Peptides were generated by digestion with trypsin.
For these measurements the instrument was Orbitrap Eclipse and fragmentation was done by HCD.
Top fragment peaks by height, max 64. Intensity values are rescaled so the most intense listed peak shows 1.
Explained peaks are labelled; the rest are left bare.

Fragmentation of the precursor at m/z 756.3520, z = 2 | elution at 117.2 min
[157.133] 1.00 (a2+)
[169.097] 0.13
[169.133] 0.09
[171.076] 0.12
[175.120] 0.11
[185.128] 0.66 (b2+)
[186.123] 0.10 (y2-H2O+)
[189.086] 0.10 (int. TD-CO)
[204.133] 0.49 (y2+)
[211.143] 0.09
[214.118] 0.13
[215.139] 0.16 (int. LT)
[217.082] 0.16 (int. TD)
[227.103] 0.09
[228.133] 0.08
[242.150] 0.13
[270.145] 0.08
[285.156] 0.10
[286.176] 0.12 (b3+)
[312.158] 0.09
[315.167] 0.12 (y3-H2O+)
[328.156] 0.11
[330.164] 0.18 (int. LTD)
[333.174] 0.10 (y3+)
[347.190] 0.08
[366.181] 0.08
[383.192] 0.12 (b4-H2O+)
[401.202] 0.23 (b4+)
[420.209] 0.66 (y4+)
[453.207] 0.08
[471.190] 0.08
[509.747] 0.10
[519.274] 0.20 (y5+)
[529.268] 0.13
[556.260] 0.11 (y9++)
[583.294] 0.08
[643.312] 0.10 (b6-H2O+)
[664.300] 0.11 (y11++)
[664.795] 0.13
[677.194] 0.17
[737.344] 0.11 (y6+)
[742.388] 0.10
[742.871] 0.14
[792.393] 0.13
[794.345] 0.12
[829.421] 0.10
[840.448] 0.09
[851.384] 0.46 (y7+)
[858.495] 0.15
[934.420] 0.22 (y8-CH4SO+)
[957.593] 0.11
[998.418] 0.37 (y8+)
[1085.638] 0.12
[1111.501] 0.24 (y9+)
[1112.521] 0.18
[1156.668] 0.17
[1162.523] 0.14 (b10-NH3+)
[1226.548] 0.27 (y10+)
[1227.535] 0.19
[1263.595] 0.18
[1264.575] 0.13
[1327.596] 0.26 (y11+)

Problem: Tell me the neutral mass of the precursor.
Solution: It is 1510.689 Da, since (m/z − 1.00728) × 2 gives that value.

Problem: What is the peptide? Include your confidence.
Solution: ALTDLM[Oxidation]NW[Dioxidation]VSEGK
Est. probability: 90%

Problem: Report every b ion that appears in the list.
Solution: b2, b3 and b4.